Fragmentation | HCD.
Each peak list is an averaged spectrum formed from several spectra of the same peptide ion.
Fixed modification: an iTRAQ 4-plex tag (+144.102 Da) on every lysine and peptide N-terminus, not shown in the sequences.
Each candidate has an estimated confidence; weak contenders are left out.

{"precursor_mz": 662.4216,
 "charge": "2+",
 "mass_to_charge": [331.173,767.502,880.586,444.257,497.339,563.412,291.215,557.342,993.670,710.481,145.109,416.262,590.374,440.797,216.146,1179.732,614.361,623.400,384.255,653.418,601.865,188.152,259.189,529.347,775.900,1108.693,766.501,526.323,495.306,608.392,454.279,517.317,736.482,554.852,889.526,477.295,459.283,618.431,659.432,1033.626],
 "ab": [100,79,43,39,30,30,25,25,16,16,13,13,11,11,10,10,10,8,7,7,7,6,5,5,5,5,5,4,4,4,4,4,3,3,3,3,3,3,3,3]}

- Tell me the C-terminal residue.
  Lysine, symbol K.

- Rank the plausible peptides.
  ADIIGFKK
Confidence in the match: firm

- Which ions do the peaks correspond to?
  331.17: b2
767.50: y4
880.59: y5
444.26: b3
497.34: y6(2+)
563.41: y2
291.22: y1
557.34: b4
993.67: y6
710.48: y3
145.11: cleaved tag
416.26: a3
590.37: IGFK internal
440.80: y5(2+)
216.15: b1
614.36: b5
384.26: y4(2+)
653.42: precursor-18(2+)
188.15: a1
529.35: a4
1108.69: y7
517.32: b7(2+)
554.85: y7(2+)
477.30: GFK internal
1033.63: b7